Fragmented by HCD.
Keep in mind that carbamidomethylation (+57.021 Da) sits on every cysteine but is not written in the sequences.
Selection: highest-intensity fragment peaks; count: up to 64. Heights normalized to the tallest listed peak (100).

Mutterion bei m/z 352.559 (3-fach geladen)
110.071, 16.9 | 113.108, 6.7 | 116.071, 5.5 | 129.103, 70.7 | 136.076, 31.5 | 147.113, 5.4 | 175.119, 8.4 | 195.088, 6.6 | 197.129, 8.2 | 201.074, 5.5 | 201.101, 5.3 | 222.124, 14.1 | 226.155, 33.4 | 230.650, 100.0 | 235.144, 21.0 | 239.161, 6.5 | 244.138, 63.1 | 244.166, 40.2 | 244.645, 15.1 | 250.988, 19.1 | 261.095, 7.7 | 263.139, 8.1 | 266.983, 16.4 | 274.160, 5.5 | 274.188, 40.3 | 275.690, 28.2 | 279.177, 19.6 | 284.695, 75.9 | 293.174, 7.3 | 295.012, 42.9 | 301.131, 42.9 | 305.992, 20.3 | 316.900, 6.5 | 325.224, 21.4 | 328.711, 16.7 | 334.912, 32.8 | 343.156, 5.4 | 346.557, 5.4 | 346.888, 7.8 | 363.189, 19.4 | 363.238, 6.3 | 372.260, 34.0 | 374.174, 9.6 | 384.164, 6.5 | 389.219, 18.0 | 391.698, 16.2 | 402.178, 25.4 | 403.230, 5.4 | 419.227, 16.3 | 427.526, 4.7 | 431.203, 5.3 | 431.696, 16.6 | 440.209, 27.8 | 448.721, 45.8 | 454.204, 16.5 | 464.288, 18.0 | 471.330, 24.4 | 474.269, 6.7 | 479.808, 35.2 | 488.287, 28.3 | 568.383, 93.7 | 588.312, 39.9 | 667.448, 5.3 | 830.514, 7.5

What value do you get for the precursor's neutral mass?
Multiplying (m/z − 1.00728) by 3 gives a neutral mass of 1054.655 Da.

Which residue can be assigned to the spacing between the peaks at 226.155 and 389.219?
The step is 163.064; tyrosine (Y) has residue mass 163.063 and matches it.

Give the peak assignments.
147.11 [y1] | 244.17 [y2] | 372.26 [y3] | 471.33 [y4] | 568.38 [y5] | 284.70 [y5 2+] | 667.45 [y6] | 830.51 [y7] | 479.81 [y8 2+] | 226.16 [b2] | 389.22 [b3] | 488.29 [b4] | 244.65 [b4 2+] | 293.17 [b5 2+] | 129.10 [y1-H2O] | 346.56 [precursor-H2O 3+] | 346.89 [precursor-NH3 3+] | 325.22 [int. PVK] | 136.08 [Imm-Y]

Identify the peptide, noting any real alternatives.
PKYVPVKPK
ID confidence: 0.99
Next best: none close

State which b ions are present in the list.
b2, b3, b4 and b5.

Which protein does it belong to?
Beta-defensin 121 (DEFB121, Q5J5C9), residues 54 to 62.

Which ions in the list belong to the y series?
y1, y2, y3, y4, y5, y6, y7 and y8.